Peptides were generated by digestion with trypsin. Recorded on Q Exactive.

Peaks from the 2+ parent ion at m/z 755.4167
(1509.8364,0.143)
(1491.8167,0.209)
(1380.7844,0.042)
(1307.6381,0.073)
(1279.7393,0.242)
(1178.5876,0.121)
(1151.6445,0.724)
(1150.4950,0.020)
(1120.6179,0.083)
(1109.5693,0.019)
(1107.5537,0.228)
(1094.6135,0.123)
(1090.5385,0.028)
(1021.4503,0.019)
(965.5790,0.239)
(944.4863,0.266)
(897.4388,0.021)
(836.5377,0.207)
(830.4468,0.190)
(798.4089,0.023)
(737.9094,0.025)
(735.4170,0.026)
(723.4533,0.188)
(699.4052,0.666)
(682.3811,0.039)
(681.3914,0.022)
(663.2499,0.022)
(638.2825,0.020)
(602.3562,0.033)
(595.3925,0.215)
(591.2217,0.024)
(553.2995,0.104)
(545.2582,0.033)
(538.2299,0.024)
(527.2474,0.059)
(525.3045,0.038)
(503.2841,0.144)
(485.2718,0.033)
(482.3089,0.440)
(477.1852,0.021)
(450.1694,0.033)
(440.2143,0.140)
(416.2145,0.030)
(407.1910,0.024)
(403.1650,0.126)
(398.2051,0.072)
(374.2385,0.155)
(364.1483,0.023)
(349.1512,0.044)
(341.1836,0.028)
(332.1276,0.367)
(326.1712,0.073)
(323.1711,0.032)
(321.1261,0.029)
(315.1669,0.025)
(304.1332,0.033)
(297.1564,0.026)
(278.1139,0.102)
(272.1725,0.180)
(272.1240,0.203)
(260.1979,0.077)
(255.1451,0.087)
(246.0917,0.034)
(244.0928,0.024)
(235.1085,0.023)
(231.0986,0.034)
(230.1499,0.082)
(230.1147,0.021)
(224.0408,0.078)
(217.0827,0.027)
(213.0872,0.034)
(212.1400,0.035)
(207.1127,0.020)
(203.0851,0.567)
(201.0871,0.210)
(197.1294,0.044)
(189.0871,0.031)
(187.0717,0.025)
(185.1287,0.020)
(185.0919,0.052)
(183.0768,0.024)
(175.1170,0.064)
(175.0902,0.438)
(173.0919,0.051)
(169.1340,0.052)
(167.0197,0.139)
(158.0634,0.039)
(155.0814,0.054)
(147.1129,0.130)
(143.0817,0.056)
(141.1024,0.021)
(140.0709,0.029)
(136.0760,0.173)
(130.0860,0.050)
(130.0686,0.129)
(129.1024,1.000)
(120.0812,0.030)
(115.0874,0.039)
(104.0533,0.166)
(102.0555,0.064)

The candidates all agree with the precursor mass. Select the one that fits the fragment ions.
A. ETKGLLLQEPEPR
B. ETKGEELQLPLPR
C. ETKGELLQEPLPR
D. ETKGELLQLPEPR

B.

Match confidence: very high, 99%
Ion assignments: 102.0555 a1, 175.1170 y1, 213.0872 b2-H2O, 231.0986 b2, 255.1451 y2-NH3, 272.1725 y2, 297.1564 int. KGE-H2O, 315.1669 int. KGE, 341.1836 b3-H2O, 398.2051 b4-H2O, 416.2145 b4, 482.3089 y4, 527.2474 b5-H2O, 545.2582 b5, 595.3925 y5, 682.3811 y12-NH3^2+, 723.4533 y6, 836.5377 y7, 897.4388 b8-H2O, 965.5790 y8, 1094.6135 y9, 1151.6445 y10, 1279.7393 y11, 1380.7844 y12, 1509.8364 p